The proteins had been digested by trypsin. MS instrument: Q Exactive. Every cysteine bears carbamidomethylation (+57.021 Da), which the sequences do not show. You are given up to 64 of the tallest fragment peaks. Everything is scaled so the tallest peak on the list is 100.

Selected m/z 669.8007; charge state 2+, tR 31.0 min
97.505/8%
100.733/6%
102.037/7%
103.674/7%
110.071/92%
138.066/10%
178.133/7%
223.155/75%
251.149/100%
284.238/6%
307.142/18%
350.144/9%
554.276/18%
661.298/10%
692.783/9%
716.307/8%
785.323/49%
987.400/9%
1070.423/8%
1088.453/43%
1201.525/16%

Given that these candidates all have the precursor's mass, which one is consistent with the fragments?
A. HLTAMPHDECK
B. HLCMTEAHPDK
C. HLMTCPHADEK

A, i.e. HLTAMPHDECK. Matched b and y ions: 7 for A, 3 for B and 3 for C.

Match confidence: near certain, 99%
Interpreted peaks:
251.149 b2
110.071 imm(H)
223.155 a2
785.323 y6
1088.453 y9
307.142 y2
554.276 b5
1201.525 y10
987.400 y8
350.144 internal PHD